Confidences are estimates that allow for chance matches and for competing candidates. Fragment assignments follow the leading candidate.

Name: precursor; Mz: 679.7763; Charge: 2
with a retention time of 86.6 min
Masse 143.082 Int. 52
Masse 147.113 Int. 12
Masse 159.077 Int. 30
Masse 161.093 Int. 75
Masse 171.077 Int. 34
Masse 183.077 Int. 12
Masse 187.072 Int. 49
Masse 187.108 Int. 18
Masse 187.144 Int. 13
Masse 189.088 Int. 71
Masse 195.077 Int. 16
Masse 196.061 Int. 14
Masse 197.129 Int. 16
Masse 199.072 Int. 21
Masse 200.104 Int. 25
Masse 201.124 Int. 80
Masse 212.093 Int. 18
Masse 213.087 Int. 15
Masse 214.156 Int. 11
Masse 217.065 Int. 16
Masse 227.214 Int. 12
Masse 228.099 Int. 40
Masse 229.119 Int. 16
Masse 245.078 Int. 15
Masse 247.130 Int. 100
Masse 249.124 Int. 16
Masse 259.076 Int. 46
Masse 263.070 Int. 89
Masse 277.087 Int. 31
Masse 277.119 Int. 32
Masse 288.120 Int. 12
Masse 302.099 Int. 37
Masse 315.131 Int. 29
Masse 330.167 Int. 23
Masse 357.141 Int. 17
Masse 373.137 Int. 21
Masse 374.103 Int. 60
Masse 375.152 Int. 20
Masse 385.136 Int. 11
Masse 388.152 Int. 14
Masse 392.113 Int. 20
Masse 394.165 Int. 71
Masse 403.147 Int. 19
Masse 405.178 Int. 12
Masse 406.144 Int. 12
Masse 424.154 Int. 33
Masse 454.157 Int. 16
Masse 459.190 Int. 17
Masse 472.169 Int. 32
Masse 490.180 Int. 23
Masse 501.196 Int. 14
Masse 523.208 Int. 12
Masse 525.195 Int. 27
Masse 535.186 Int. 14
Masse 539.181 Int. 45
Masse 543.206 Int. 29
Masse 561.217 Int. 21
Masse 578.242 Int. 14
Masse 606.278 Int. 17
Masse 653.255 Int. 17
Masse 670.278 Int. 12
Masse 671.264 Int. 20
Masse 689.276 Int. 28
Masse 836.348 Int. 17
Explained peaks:
247.130  y2+ +DI
394.165  y3+ +M[+15.9949]
523.208  y4+ +E
670.278  y5+ +F
189.088  b2+ +ST
375.152  b4+ +GE
490.180  b5+ +D
561.217  b6+ +A
689.276  b7+ +Q
836.348  b8+ +F
229.119  y2-H2O+
330.167  y3-CH4SO+
606.278  y5-CH4SO+
171.077  b2-H2O+
228.099  b3-H2O+
357.141  b4-H2O+
472.169  b5-H2O+
543.206  b6-H2O+
161.093  a2+
671.264  prec-NH3++
288.120  internal TGE
302.099  internal GED
315.131  internal DAQ
373.137  internal GEDA
374.103  internal EM[+15.9949]D-H2O
392.113  internal EM[+15.9949]D
403.147  internal TGED
405.178  internal QFE
406.144  internal FEM[+15.9949]-H2O
424.154  internal FEM[+15.9949]
539.181  internal FEM[+15.9949]D
Best match: STGEDAQFEM[+15.9949]DI
How sure: 99%
Could also be: none found
Mods: oxidation on M10; Chemical formula: C55H83N13O25S; Theoretical neutral mass: 1357.5344 Da; Error: +2.7 ppm; Intensity explained: 55%; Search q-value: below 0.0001; Protein: Eukaryotic translation initiation factor 4E-binding protein 1 (eif4ebp1, Q6PFS8); Protein's organism: Danio rerio; Order taken from the database: S1-T2, G3-E4, D11-I12

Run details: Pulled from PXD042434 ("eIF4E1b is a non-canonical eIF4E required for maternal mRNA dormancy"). The sample originates from Danio rerio. Protein cleavage by trypsin. The data were collected using HCD fragmentation.